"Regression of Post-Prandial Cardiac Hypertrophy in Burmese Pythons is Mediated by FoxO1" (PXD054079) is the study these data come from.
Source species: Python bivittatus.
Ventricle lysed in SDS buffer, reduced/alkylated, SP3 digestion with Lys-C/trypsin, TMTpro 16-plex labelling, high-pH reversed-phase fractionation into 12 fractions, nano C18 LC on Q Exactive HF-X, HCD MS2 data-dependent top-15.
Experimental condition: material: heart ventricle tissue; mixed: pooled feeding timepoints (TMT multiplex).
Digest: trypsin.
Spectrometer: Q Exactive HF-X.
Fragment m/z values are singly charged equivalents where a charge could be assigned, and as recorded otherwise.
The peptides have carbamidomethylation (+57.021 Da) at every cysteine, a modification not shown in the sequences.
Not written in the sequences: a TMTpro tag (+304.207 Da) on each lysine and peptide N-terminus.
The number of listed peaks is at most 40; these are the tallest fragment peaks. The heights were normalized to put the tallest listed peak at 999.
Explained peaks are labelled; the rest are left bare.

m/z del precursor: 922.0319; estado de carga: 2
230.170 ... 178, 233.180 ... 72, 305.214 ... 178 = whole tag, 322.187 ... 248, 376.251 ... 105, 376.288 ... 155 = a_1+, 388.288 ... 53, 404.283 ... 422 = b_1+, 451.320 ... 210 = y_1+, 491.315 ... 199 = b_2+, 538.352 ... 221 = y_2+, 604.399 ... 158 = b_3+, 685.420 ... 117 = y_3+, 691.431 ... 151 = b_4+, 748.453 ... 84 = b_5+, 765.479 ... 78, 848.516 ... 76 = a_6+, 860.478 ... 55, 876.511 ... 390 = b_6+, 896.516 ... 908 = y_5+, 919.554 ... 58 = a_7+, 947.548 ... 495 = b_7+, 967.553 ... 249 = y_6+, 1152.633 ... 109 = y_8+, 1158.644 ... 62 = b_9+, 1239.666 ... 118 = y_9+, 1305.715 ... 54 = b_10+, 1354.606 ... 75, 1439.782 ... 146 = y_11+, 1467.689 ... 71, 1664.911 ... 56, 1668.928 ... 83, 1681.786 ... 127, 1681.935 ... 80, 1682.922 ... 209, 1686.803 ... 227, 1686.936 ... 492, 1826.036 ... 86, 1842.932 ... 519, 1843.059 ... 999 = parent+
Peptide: VSLSGQAPNFSK [99%]
PTMs: only the fixed ones
Calculated monoisotopic mass: 1842.0496 Da
Mass error: -0.2 ppm
Cleavages seen: 10 of 11
Protein's organism: Python bivittatus